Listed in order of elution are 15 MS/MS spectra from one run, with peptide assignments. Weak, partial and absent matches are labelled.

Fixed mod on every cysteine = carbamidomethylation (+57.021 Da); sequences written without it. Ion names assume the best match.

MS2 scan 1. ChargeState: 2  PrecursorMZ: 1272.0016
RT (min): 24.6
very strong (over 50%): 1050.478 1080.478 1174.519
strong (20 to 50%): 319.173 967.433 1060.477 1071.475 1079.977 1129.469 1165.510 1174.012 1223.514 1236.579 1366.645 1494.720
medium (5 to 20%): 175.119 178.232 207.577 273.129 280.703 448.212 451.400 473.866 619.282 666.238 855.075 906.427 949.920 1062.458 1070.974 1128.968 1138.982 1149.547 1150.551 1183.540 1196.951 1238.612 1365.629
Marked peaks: 175.119 y(1) +R; 319.173 y(3) +GS; 448.212 y(4) +E; 619.282 y(6) +GN; 906.427 y(9) +SSL; 1050.478 y(11) +GS; 1149.547 y(12) +V; 1236.579 y(13) +S; 1365.629 y(14) +E; 1128.968 y(22)-H3PO4²⁺; 1129.469 y(22)-H3PO4²⁺+i; 1150.551 y(12)+i; 1366.645 y(14)+i
Proposed peptides: {"STPES[Phospho]GES[Phospho]DKESVGSSSLGNEGSR": "25%", "ST[Phospho]PESGES[Phospho]DKESVGSSSLGNEGSR": "20%", "S[Phospho]T[Phospho]PESGESDKESVGSSSLGNEGSR": "15%", "ST[Phospho]PES[Phospho]GESDKESVGSSSLGNEGSR": "10%"}

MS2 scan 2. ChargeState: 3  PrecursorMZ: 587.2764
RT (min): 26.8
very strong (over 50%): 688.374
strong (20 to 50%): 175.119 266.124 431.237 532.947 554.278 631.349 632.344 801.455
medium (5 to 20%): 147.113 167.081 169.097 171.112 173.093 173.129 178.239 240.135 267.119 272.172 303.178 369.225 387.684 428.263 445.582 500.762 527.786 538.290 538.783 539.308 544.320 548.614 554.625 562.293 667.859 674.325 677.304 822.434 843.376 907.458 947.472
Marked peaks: 175.119 y(1) +R; 303.178 y(2) +Q; 431.237 y(3) +Q; 544.320 y(4) +L; 631.349 y(5) +S; 688.374 y(6) +G; 801.455 y(7) +L; 527.786 y(10)-H3PO4²⁺; 677.304 b(6)-H3PO4; 387.684 b(7)-H3PO4²⁺; 171.112 internal-LG
Proposed peptides: {"KKS[Phospho]PSS[Phospho]PSLGSLQQR": "70%", "KKSPS[Phospho]S[Phospho]PSLGSLQQR": "25%"}

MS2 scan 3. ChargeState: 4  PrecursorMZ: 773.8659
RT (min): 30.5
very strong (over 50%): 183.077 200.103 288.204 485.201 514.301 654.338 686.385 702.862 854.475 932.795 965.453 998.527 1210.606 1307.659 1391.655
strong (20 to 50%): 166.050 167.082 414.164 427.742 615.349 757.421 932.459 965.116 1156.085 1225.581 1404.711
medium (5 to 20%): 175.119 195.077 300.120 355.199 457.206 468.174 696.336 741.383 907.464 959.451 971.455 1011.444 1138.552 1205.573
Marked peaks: 175.119 y(1) +R; 288.204 y(2) +I; 514.301 y(4) +PE; 615.349 y(5) +T; 686.385 y(6) +A; 757.421 y(7) +A; 854.475 y(8) +P; 427.742 y(8)²⁺; 998.527 y(10) +GS; 1210.606 y(12) +PD; 1307.659 y(13) +P; 654.338 y(13)²⁺; 1404.711 y(14) +P; 702.862 y(14)²⁺; 965.116 y(28)³⁺; 200.103 b(2) +AQ; 1156.085 y(23)-H3PO4²⁺; 183.077 b(2)-NH3; 300.120 internal-PSD; 355.199 internal-PEK; 414.164 internal-PSDN; 485.201 internal-PSDNA; 965.453 y(28)³⁺+i
Proposed peptides: {"AQPSDNAPEKGNKS[Phospho]PSPPPDGSPAATPEIR": "55%", "AQPSDNAPEKGNKSPS[Phospho]PPPDGSPAATPEIR": "30%"}

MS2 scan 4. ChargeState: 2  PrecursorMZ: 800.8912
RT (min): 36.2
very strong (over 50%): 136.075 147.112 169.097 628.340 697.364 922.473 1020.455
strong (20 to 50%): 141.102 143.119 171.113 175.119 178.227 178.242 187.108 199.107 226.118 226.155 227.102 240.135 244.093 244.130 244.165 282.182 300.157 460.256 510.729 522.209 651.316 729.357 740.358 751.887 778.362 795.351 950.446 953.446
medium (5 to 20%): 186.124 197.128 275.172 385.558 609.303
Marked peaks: 147.112 y(1) +K; 275.172 y(3) +GA; 460.256 y(6) +GGA; 628.340 y(8) +PA; 795.351 y(9) +S[Phospho]; 1020.455 y(11) +PQ; 510.729 y(11)²⁺; 651.316 y(14)²⁺ +PAL; 171.113 b(2) +AV; 300.157 b(3) +E; 697.364 y(9)-H3PO4; 922.473 y(11)-H3PO4; 143.119 a(2); 141.102 internal-PA-CO; 169.097 internal-PA; 199.107 internal-EP-CO; 226.118 internal-PQ; 227.102 internal-EP; 282.182 internal-PAL
Proposed peptides: {"AVEPALPQS[Phospho]PAGGAGAK": "99%"}
Monoisotopic mass: 1599.7658 Da

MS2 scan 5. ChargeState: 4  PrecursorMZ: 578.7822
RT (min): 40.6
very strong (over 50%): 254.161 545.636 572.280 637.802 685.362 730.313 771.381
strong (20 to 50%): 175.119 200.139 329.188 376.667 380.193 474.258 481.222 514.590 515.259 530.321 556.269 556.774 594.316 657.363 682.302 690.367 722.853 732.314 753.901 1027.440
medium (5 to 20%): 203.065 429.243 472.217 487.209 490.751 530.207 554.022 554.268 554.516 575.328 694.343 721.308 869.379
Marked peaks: 429.243 y(7)²⁺; 594.316 y(10)²⁺ +SDK; 329.188 b(3) +NLT; 685.362 b(7)-H3PO4; 200.139 a(2)
Proposed peptides: {"NLTSSS[Phospho]LNDISDKPEKDQLK": "25%", "NLTSS[Phospho]SLNDISDKPEKDQLK": "15%", "NLTS[Phospho]SSLNDISDKPEKDQLK": "10%", "NLT[Phospho]SSSLNDISDKPEKDQLK": "5%"}

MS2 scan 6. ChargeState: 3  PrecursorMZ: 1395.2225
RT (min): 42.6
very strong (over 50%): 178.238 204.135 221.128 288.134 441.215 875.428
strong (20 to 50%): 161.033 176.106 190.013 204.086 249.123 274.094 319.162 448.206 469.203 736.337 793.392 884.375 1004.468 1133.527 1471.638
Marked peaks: no assignments
Proposed peptides: unassigned

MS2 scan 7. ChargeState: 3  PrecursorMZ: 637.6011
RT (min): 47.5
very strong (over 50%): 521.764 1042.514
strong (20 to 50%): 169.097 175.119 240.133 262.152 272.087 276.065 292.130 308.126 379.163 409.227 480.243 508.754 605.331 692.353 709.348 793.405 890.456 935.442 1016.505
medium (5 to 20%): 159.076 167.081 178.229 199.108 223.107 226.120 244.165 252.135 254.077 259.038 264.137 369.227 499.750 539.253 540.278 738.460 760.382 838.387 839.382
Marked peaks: 175.119 y(1) +R; 262.152 y(2) +S; 605.331 y(5) +TLE; 692.353 y(6) +S; 793.405 y(7) +T; 890.456 y(8) +P; 276.065 b(2) +DC; 480.243 y(9)-H3PO4²⁺; 292.130 internal-YGA; 308.126 internal-SYG; 379.163 internal-SYGA
Proposed peptides: {"DCSYGAVTS[Phospho]PTSTLESR": "90%"}
Monoisotopic mass: 1909.7765 Da

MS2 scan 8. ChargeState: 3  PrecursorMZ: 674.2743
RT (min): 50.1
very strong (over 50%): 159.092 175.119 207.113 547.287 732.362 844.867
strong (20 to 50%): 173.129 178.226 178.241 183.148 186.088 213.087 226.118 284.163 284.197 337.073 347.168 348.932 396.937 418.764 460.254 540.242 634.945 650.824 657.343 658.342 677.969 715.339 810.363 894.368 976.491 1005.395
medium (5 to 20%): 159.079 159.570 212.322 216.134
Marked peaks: 175.119 y(1) +R; 347.168 y(3) +GD; 460.254 y(4) +L; 547.287 y(5) +S; 732.362 y(7) +GQ; 810.363 y(14)²⁺; 657.343 y(6)-H2O; 715.339 y(7)-NH3; 844.867 y(15)-H3PO4²⁺; 1005.395 b(9)-H3PO4; 207.113 a(2); 186.088 internal-GQ; 159.092 W immonium
Proposed peptides: {"SFS[Phospho]EDREDGWGQSLGDR": "90%", "S[Phospho]FSEDREDGWGQSLGDR": "10%"}
Monoisotopic mass: 2019.7960 Da

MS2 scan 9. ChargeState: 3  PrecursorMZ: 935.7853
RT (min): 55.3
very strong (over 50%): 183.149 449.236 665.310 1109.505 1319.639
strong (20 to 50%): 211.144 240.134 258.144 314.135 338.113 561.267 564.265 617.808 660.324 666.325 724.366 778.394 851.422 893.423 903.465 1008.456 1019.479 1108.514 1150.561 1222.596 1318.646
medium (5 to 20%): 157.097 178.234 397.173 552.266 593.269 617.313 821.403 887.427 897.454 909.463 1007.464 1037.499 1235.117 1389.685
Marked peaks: 449.236 y(4); 564.265 y(5) +D; 665.310 y(6) +T; 778.394 y(7) +I; 893.423 y(8) +D; 1007.464 y(9) +N; 1108.514 y(10) +T; 1318.646 y(12) +PI; 909.463 y(16)²⁺; 157.097 b(2) +VG; 338.113 b(3) +T[Phospho]; 258.144 y(2)-NH3; 240.134 b(3)-H3PO4; 1019.479 b(10)-H3PO4; 1389.685 b(13)-H3PO4; 314.135 internal-PTD
Proposed peptides: {"VGT[Phospho]PTDIHSEKELPITNDITDSSQK": "80%", "VGTPTDIHS[Phospho]EKELPITNDITDSSQK": "10%"}

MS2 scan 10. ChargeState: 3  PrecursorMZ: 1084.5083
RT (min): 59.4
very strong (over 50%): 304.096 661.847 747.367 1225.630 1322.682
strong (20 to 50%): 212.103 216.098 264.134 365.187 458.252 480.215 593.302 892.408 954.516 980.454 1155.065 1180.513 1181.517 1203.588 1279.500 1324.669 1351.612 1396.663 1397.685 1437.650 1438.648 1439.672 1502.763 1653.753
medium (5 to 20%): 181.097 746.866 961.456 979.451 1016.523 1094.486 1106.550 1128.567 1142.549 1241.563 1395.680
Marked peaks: 458.252 y(3) +PWR; 954.516 y(9); 1128.567 y(11) +SS; 1225.630 y(12) +P; 1322.682 y(13) +P; 661.847 y(13)²⁺; 593.302 b(6); 1502.763 y(15)-H3PO4; 1016.523 b(10)-H3PO4; 1437.650 b(29)-NH3²⁺
Proposed peptides: {"GTPVHTPKES[Phospho]PAGTPNPT[Phospho]PPSSPSVGGVPWR": "35%", "GTPVHTPKES[Phospho]PAGT[Phospho]PNPTPPSSPSVGGVPWR": "35%", "GTPVHTPKESPAGT[Phospho]PNPT[Phospho]PPSSPSVGGVPWR": "15%"}

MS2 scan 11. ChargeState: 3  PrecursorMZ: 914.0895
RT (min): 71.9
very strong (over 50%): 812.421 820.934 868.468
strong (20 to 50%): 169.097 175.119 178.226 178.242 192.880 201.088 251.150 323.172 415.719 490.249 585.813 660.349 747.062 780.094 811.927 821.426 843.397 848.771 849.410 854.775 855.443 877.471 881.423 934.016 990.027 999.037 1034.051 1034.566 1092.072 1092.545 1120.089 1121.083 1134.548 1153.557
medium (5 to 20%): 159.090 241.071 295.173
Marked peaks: 175.119 y(1) +R; 490.249 y(4) +PMS; 415.719 y(7)²⁺ +PSR; 585.813 y(11)²⁺; 820.934 y(16)²⁺; 877.471 y(17)²⁺ +L; 934.016 y(18)²⁺ +L; 1034.051 y(20)²⁺ +AE; 1120.089 y(22)²⁺ +GD; 812.421 y(7)-H2O; 1153.557 y(11)-NH3; 811.927 y(16)-H2O²⁺; 868.468 y(17)-H2O²⁺; 990.027 y(19)-NH3²⁺; 881.423 prec-H3PO4³⁺; 201.088 internal-AE
Proposed peptides: {"S[Phospho]SSCGDAELLGQATLPVGSPSRPMSR": "35%", "SS[Phospho]SCGDAELLGQATLPVGSPSRPMSR": "30%", "SSS[Phospho]CGDAELLGQATLPVGSPSRPMSR": "20%"}

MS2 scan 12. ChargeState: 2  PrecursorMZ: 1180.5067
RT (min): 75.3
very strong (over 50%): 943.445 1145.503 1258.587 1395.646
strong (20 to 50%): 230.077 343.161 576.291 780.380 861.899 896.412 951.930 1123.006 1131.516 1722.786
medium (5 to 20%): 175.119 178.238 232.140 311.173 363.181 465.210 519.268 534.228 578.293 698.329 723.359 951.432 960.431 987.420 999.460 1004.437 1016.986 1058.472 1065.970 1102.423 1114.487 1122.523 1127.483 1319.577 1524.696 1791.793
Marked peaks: 175.119 y(1) +R; 232.140 y(2) +G; 363.181 y(3) +M; 519.268 y(5) +GV; 576.291 y(6) +G; 723.359 y(7) +F; 780.380 y(8) +G; 943.445 y(9) +Y; 1058.472 y(10) +D; 1145.503 y(11) +S; 1258.587 y(12) +I; 1395.646 y(13) +H; 698.329 y(13)²⁺; 1524.696 y(14) +E; 1722.786 y(16) +PT; 861.899 y(16)²⁺; 1065.970 y(19)²⁺ +LQS[Phospho]; 230.077 b(2) +ND; 343.161 b(3) +L; 1102.423 b(9); 1127.483 y(11)-H2O; 896.412 y(17)-H3PO4²⁺; 960.431 y(18)-H3PO4²⁺; 1016.986 y(19)-H3PO4²⁺; 1114.487 y(20)-H2O²⁺; 1004.437 b(9)-H3PO4; 1319.577 b(12)-H3PO4; 1131.516 prec-H3PO4²⁺; 465.210 internal-PTEH; 578.293 internal-PTEHI
Proposed peptides: {"NDLQS[Phospho]PTEHISDYGFGGVMGR": "99%"}
Monoisotopic mass: 2358.9940 Da

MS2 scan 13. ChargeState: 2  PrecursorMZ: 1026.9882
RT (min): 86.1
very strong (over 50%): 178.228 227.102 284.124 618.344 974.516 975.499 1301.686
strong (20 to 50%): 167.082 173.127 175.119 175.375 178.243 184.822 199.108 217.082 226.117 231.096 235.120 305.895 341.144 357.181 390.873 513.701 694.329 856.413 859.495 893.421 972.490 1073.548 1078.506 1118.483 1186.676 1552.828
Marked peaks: 618.344 y(5); 859.495 y(7) +IQ; 974.516 y(8) +D; 1186.676 y(10) +LV; 1301.686 y(11) +D; 284.124 b(3) +GPE
Proposed peptides: {"GPETS[Phospho]SLDLVDIQTQLEK": "40%", "GPET[Phospho]SSLDLVDIQTQLEK": "25%", "GPETSS[Phospho]LDLVDIQTQLEK": "20%"}

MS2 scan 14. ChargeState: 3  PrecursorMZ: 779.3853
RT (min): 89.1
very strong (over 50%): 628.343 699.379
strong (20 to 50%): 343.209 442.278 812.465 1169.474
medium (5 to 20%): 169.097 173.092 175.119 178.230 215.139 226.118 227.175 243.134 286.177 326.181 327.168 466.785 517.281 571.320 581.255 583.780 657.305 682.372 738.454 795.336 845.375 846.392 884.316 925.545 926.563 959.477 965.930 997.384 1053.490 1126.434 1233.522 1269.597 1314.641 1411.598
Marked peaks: 175.119 y(1) +R; 343.209 y(3) +PA; 442.278 y(4) +V; 571.320 y(5) +E; 628.343 y(6) +G; 699.379 y(7) +A; 812.465 y(8) +L; 925.545 y(9) +L; 173.092 b(2) +TA; 286.177 b(3) +L; 795.336 b(8); 1169.474 b(12); 1411.598 b(14) +LE; 326.181 y(3)-NH3; 169.097 internal-PA; 215.139 internal-EL-CO; 227.175 internal-LL; 243.134 internal-EL
Proposed peptides: {"TALPTS[Phospho]GSSTGELELLAGEVPAR": "30%", "TALPT[Phospho]SGSSTGELELLAGEVPAR": "20%", "TALPTSGS[Phospho]STGELELLAGEVPAR": "20%", "TALPTSGSS[Phospho]TGELELLAGEVPAR": "15%"}

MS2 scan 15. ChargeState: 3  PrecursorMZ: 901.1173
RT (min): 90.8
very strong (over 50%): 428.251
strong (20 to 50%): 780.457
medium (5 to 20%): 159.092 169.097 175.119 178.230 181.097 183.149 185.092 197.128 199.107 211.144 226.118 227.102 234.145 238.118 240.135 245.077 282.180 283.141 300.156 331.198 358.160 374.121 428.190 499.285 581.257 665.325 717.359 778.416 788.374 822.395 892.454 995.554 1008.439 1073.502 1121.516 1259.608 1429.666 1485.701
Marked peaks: 234.145 y(2) +SK; 331.198 y(3) +P; 428.251 y(4) +P; 499.285 y(5) +A; 780.457 y(8) +PLA; 995.554 y(10) +SQ; 1008.439 b(9); 1121.516 b(10) +I; 240.135 b(3)-H3PO4; 169.097 internal-AP; 183.149 internal-PL-CO; 185.092 internal-PS; 211.144 internal-PL; 226.118 internal-QP; 245.077 internal-ED; 282.180 internal-PLA; 358.160 internal-IED; 374.121 internal-EDE
Proposed peptides: {"VAS[Phospho]SVEQLNIIEDEVSQPLAAPPSK": "50%", "VASS[Phospho]VEQLNIIEDEVSQPLAAPPSK": "40%"}

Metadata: The sample derives from Mus musculus. Recorded for this sample: strain: C57; material: sensorimotor cortex homogenate; treatment: monomeric alpha-synuclein (control); time: 3 months post-injection; extract: phosphopeptide enrichment (PolyMAC). The protease used was trypsin. Instrument = Orbitrap Fusion Lumos; fragmentation = HCD.